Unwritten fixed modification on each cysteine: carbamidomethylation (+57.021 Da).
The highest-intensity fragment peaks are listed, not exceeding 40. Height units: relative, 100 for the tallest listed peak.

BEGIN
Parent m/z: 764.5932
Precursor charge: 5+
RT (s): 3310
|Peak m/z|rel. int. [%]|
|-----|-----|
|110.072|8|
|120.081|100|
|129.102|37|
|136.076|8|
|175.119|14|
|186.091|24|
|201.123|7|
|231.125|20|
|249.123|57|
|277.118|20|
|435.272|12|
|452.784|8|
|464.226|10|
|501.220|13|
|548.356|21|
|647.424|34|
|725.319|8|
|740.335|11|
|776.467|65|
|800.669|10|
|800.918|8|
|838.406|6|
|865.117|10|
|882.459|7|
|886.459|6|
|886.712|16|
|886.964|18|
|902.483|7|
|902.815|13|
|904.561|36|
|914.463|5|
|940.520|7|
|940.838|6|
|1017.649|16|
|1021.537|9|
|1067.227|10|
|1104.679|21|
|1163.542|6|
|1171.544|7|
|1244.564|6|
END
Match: FESEKHQDILMWNYRDTFFNLSLKEVLFLR (confidence 90%)
PTMs: none; Precursor mass error: +0.2 ppm; Explained intensity: 68%; Cleavages seen: 12 of 29; Protein: N-acetyllactosaminide beta-1,3-N-acetylglucosaminyltransferase 2 (B3GNT2, Q9NY97); Protein positions: 200-229; Protein's organism: Homo sapiens
Peak assignments: immonium H = 110.072, immonium F = 120.081, immonium Y = 136.076, y1 = 175.119, internal-LS = 201.123, a2 = 249.123, b2 = 277.118, y3 = 435.272, y7^2+ = 452.784, b8^2+ = 501.220, y4 = 548.356, y5 = 647.424, b6-18 = 740.335, y6 = 776.467, y21^3+ = 902.483, y21^3+ iso1 = 902.815, y7 = 904.561, y8 = 1017.649, y9 = 1104.679, b19^2+ = 1244.564

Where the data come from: Taxonomy: Homo sapiens. The peptides come from proteins digested with trypsin. Spectra were acquired by HCD fragmentation.